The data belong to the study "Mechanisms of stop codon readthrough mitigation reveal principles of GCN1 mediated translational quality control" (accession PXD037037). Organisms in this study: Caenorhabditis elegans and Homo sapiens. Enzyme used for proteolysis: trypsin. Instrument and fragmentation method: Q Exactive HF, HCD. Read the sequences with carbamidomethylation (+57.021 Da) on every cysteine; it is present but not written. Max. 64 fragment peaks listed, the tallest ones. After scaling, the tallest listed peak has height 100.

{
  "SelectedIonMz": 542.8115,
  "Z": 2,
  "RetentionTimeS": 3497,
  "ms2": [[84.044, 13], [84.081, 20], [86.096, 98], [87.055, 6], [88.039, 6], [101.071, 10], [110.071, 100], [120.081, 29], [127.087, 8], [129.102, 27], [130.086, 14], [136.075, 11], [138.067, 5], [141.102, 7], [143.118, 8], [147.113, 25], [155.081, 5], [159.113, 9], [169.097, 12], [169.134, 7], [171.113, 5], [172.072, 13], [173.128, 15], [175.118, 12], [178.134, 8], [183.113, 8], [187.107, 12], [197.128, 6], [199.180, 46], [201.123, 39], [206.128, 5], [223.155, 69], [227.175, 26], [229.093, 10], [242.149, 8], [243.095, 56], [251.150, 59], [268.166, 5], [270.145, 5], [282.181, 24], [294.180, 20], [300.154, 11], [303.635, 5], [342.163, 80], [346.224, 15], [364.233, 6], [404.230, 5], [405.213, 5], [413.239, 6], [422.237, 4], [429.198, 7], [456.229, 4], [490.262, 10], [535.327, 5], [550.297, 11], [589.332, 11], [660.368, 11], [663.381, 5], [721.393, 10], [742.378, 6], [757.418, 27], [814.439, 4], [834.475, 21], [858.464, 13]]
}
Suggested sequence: IHLGEKPYK
Assignment confidence: probable, 85%
Close rivals: IHIGEKPYK (outside chance, 5%)
Mass alone cannot separate the I and L versions.
Mods: none | Precursor mass error: +0.7 ppm | Intensity explained: 45% | Cleavages seen: 4 of 8
Peaks accounted for, assuming the first: 147.113 y1, 535.327 y4, 268.166 y4 2+, 721.393 y6, 834.475 y7, 251.150 b2, 364.233 b3, 550.297 b5, 129.102 y1-H2O, 130.086 y1-NH3, 346.224 b3-H2O, 223.155 a2, 300.154 LGE internal, 84.044 E-H2O immonium, 84.081 K-NH3 immonium, 86.096 L/I immonium, 110.071 H immonium, 136.075 Y immonium
Apparently also in the isolation window: LITPAVVSER/2 at m/z 542.82, with 175.118 y1, 227.175 b2, 490.262 y4, 589.332 y5, 660.368 y6, 757.418 y7, 858.464 y8